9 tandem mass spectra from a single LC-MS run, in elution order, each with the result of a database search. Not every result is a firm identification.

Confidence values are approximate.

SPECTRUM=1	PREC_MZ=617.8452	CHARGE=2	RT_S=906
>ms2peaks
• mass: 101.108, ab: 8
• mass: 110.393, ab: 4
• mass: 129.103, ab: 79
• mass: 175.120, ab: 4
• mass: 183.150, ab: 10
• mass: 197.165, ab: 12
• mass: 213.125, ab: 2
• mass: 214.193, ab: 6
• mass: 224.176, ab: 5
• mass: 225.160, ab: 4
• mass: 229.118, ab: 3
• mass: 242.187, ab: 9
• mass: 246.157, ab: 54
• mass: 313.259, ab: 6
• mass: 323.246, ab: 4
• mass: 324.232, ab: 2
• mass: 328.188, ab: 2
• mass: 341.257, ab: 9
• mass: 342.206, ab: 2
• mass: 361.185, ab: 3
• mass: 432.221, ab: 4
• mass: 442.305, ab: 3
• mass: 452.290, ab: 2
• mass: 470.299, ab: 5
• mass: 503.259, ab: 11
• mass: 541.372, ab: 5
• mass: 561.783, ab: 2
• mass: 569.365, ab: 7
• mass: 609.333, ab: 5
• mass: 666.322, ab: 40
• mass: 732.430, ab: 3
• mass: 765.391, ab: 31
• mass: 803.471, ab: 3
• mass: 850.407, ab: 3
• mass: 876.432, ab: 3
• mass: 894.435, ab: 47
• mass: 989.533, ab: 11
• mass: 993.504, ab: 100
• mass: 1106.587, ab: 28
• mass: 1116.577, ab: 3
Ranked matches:
  KIVEFSNLER (prob. 0.65)
  KIVFESNLER (prob. 0.10)
Annotation, assuming the first: 101.11 -> a1; 175.12 -> y1; 214.19 -> a2; 224.18 -> b2-H2O; 225.16 -> b2-NH3; 229.12 -> internal VE; 242.19 -> b2; 313.26 -> a3; 323.25 -> b3-H2O; 324.23 -> b3-NH3; 341.26 -> b3; 342.21 -> internal IVE; 442.31 -> a4; 452.29 -> b4-H2O; 470.30 -> b4; 609.33 -> parent-NH3^2+; 765.39 -> y6; 876.43 -> y7-H2O; 894.44 -> y7; 993.50 -> y8; 1106.59 -> y9

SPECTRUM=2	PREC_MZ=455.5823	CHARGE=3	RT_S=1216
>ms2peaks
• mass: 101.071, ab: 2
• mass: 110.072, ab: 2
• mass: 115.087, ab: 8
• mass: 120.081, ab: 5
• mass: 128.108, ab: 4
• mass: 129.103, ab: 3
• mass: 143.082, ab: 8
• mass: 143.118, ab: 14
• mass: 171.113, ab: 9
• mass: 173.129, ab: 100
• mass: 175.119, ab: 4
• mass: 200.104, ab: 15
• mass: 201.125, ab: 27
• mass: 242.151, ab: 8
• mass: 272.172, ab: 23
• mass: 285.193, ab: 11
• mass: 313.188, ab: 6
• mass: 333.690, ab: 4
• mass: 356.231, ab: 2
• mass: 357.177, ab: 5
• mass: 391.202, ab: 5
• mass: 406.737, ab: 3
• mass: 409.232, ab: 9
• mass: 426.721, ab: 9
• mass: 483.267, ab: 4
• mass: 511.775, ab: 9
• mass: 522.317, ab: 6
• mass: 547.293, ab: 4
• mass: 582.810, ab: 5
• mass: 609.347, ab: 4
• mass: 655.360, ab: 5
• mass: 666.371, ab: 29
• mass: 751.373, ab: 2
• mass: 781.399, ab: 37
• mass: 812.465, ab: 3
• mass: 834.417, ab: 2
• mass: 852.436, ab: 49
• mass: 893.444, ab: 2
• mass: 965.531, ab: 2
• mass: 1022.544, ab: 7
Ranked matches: unassigned

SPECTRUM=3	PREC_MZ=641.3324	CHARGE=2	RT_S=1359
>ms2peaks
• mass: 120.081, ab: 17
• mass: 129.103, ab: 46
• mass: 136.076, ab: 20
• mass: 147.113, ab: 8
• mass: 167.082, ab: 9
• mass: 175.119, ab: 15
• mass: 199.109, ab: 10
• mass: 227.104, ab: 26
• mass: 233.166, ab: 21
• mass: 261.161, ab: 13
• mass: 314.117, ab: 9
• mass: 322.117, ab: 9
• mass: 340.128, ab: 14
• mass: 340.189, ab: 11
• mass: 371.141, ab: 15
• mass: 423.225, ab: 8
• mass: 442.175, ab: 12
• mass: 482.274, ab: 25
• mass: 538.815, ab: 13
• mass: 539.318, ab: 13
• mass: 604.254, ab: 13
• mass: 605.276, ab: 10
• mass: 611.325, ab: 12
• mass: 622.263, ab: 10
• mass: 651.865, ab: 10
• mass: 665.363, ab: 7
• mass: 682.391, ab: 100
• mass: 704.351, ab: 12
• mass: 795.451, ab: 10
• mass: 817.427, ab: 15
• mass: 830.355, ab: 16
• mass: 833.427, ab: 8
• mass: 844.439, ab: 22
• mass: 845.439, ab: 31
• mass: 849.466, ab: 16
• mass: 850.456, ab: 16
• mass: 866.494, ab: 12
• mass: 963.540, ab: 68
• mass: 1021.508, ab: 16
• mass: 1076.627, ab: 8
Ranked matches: unassigned

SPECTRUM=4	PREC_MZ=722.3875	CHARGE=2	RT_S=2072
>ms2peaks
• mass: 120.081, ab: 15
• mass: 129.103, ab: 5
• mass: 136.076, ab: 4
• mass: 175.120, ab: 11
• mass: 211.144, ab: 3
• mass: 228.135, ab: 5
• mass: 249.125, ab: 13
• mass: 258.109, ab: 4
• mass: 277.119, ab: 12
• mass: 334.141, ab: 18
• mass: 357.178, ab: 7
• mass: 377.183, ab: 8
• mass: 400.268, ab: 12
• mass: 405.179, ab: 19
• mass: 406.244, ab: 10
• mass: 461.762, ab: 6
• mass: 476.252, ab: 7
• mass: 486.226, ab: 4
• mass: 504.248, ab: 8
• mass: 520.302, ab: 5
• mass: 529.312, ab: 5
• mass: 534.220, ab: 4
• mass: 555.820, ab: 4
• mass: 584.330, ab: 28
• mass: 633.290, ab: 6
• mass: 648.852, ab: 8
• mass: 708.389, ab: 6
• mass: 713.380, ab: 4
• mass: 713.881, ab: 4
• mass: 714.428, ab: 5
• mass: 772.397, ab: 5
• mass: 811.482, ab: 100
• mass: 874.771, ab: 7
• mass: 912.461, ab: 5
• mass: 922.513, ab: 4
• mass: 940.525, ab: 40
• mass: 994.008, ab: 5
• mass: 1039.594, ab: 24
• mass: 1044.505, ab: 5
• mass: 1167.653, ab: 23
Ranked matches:
  FEQLAADPAVRAR (prob. 0.30)
Annotation: 120.08 -> imm F; 175.12 -> y1; 249.13 -> a2; 258.11 -> internal AAD; 277.12 -> b2; 377.18 -> a3; 405.18 -> b3; 520.30 -> y10^2+; 584.33 -> y11^2+; 648.85 -> y12^2+; 713.38 -> parent-H2O^2+; 713.88 -> parent-H2O^2+ M+1; 1039.59 -> y10; 1167.65 -> y11

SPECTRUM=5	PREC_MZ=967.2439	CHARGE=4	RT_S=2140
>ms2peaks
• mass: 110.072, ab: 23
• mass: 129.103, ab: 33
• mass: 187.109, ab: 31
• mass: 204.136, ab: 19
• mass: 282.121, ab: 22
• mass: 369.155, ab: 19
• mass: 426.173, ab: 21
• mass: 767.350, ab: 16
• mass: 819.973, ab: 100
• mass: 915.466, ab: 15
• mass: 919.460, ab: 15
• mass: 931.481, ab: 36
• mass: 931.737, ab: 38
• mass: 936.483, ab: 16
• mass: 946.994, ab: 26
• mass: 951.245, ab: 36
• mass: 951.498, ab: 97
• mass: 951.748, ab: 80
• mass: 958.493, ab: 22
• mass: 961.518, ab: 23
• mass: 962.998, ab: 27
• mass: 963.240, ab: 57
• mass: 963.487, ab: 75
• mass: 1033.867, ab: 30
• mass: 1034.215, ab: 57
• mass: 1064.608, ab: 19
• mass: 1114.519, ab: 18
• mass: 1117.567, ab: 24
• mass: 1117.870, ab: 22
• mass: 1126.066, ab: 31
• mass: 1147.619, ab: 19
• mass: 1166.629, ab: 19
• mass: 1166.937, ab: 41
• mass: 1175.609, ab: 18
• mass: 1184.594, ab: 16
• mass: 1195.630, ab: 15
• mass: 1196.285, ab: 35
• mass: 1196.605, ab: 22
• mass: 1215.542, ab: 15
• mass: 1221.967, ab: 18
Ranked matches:
  GSHSGPLMPVSM(ox)QQATPSRFDGPPRVVALGFQLAEGK (prob. 0.55)
Annotation: 110.07 -> imm H; 129.10 -> y1-H2O; 187.11 -> y2-NH3; 204.14 -> y2; 282.12 -> b3; 369.16 -> b4; 426.17 -> b5; 767.35 -> b8; 819.97 -> y16^2+; 951.25 -> parent-CH4SO^4+; 951.50 -> parent-CH4SO^4+ M+1; 951.75 -> parent-CH4SO^4+ M+2; 963.00 -> parent-NH3^4+; 963.24 -> parent-NH3^4+ M+1; 963.49 -> b10; 1033.87 -> y29^3+; 1114.52 -> b21^2+; 1147.62 -> y32^3+; 1166.63 -> y33^3+; 1195.63 -> y34^3+

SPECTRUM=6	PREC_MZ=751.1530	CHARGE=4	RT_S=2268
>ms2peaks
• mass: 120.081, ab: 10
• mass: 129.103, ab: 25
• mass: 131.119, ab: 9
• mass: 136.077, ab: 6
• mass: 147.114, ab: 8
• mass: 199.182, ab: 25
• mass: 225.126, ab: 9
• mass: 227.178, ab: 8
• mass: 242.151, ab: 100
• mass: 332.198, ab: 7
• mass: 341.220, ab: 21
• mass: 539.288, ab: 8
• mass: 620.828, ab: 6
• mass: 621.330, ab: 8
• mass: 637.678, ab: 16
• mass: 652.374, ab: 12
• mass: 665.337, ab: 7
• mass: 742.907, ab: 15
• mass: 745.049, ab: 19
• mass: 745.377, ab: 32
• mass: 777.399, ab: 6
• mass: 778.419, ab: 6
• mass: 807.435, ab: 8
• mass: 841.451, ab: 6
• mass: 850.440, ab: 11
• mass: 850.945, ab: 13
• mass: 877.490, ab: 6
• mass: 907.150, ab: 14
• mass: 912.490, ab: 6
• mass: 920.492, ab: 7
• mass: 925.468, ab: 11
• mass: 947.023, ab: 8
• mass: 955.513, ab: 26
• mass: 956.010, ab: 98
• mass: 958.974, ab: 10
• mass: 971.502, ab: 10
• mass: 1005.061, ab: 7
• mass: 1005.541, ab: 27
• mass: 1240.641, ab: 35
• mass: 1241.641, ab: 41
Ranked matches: no peptide assigned

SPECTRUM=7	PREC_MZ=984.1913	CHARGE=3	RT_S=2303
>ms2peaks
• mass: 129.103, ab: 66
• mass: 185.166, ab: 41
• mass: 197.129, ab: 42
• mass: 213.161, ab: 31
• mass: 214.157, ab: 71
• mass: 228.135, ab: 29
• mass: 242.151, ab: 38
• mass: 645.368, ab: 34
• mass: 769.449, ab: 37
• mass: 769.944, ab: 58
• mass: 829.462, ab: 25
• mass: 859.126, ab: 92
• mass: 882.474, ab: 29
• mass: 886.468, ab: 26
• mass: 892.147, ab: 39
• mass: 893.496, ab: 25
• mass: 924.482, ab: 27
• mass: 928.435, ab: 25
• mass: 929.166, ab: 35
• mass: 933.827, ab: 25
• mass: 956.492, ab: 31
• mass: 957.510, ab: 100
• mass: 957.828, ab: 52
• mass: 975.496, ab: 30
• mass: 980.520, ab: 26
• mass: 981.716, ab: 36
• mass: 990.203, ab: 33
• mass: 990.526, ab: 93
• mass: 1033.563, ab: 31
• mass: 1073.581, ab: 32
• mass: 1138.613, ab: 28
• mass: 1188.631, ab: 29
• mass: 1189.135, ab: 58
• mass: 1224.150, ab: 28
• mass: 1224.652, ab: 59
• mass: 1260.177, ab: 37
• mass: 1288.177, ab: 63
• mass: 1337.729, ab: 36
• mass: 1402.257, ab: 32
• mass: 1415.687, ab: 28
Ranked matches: unassigned

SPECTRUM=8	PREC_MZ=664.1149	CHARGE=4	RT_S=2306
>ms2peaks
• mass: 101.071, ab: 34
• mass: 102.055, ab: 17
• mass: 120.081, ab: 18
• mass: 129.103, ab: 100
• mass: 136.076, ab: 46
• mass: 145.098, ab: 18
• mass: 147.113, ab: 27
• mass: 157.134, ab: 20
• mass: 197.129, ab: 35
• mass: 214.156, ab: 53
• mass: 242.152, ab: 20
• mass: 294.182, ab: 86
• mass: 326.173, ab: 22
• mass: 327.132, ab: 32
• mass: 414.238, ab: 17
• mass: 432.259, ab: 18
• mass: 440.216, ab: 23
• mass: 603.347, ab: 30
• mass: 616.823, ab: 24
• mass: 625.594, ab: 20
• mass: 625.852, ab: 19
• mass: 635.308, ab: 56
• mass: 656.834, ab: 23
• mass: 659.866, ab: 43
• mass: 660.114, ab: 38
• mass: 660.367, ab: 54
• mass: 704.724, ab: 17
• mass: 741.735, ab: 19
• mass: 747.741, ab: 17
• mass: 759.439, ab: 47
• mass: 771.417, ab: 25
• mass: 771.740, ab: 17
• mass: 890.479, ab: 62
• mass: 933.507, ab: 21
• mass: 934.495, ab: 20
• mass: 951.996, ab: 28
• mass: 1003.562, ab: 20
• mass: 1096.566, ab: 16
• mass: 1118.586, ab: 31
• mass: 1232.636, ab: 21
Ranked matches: none found

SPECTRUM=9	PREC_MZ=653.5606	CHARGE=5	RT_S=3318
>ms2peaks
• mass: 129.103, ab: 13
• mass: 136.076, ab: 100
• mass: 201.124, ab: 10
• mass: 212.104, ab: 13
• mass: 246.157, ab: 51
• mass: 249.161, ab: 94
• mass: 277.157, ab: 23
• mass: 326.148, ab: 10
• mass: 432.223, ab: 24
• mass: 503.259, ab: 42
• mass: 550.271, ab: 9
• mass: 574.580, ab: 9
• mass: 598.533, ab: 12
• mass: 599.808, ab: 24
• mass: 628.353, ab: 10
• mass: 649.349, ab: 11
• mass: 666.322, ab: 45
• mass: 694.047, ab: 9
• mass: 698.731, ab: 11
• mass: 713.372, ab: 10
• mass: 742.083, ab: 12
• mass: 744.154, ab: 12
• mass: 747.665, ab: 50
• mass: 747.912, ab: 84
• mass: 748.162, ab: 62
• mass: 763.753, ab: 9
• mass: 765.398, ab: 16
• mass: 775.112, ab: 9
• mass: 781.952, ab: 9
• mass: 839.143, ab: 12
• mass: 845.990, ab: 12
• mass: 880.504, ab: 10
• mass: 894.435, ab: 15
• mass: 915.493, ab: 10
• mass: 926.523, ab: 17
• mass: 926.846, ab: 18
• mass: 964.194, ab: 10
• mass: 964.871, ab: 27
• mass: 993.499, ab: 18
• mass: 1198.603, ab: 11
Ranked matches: no peptide assigned

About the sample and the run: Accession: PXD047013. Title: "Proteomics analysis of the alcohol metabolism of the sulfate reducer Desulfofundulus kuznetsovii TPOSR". The sample was obtained from Desulfofundulus sp. TPOSR. The sample: strain: TPOSR (DSM 110707); genome: GCF_011393055.1; material: cells; treatment: lactate (20 mM) as electron donor; time: mid-exponential phase. Proteins were cut into peptides with trypsin. How were the spectra acquired? On Orbitrap Exploris 480, using HCD.